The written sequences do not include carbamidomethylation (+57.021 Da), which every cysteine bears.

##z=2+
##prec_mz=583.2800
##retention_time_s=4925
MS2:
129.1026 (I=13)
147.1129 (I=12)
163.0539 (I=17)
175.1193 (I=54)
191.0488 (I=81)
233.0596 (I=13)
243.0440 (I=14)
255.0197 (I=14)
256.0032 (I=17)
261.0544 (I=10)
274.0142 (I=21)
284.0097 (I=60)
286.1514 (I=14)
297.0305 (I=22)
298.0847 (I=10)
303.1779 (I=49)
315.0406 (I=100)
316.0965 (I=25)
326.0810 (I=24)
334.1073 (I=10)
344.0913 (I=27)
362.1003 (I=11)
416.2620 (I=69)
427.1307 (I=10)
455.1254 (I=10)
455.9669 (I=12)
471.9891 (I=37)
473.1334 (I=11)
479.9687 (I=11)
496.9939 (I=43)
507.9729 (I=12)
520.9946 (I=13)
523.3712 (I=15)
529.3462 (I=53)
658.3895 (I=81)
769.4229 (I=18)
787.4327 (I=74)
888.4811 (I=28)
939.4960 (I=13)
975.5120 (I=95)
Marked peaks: {"175.1193": "y1 +R", "303.1779": "y2 +Q", "416.2620": "y3 +I", "529.3462": "y4 +I", "658.3895": "y5 +E", "787.4327": "y6 +E", "888.4811": "y7 +T", "975.5120": "y8 +S", "191.0488": "b1 +(+43.01)-M(+15.99)", "286.1514": "y2-17", "769.4229": "y6-18", "163.0539": "a1"}
Likeliest peptide: (+43.01)-M(+15.99)STEEIIQR
Chance of being right: 99%
Mods: carbamylation on the N-terminus and oxidation on M1 | Chemical formula: C46H80N14O19S | Calculated monoisotopic mass: 1164.5445 Da | Cleavages seen: 8 of 8 | Source protein: 26S proteasome regulatory subunit 6A (PSMC3, P17980) | Organism: Homo sapiens | Observed mass: 1164.545 Da | Residues whose order the peaks leave open: none

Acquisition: Source species: Homo sapiens. Sample conditions: strain: HEK293T; material: cells; method: Q Exactive, data-dependent MS/MS. Enzyme used for proteolysis: trypsin. Fragmentation technique: HCD.